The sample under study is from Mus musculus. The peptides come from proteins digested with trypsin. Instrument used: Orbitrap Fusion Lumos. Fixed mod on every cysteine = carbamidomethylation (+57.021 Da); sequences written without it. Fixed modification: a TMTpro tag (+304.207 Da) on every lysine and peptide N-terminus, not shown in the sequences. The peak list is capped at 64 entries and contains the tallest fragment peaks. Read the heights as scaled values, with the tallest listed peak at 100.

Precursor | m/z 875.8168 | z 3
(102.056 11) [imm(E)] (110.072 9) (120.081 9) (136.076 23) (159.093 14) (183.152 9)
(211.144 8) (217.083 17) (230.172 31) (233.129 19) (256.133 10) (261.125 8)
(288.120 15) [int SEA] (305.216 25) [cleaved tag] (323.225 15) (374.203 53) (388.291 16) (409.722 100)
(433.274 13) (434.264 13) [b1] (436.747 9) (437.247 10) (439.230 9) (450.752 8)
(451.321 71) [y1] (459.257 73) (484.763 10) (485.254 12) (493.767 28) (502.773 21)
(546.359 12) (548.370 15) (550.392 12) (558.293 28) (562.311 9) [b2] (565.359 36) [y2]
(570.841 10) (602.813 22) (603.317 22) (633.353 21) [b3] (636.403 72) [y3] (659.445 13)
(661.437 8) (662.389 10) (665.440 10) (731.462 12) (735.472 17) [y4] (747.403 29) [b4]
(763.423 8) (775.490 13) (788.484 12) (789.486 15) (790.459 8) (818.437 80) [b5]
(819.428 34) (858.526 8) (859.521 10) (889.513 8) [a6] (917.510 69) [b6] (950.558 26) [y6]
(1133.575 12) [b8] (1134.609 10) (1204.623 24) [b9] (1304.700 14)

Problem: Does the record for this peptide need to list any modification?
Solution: No, nothing to report.

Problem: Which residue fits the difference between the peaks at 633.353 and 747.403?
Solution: A residue mass of 114.043, that of asparagine (N), matches the observed gap of 114.050.

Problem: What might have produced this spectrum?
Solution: EQANAVSEAVVSSVNTVANK (prob. 0.99)

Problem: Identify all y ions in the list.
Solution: y1, y2, y3, y4 and y6.

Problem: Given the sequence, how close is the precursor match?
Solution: theoretical_mz=875.8162; error=+0.7 ppm.

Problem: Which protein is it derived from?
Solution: Gamma-synuclein (Sncg, Q9Z0F7), residues 61 to 80.